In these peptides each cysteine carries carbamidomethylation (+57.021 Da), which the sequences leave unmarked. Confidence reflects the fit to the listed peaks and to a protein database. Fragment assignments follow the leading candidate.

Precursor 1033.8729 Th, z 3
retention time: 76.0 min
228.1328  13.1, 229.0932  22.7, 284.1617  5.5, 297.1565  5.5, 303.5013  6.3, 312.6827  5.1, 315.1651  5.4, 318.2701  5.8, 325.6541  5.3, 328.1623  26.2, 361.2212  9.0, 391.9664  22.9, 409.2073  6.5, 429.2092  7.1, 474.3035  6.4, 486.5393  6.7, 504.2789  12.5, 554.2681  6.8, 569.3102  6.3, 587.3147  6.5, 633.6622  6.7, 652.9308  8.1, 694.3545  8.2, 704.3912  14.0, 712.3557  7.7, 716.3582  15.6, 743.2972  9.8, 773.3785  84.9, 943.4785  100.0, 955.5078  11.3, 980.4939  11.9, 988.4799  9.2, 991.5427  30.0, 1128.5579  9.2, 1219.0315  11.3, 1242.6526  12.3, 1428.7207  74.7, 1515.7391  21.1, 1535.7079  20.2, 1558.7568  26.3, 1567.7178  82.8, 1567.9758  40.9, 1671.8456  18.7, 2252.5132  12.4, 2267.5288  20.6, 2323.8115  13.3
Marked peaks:
504.2789 y4
716.3582 y6 +PD
773.3785 y7 +G
943.4785 y9 +GL
229.0932 b2 +NN
328.1623 b3 +V
429.2092 b4 +T
712.3557 b7-H2O
228.1328 GLG internal
297.1565 NVT-H2O internal
315.1651 NVT internal
587.3147 PGTALF internal
Match: NNVTTTVPGTALFLGVGDTGQLGLGPDVTER
Assignment confidence: possible, 60%

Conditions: Species sampled: Schistosoma mansoni. Experimental condition: material: esophageal fragment; time: adult, 45 days after mouse infection. Protease used: trypsin.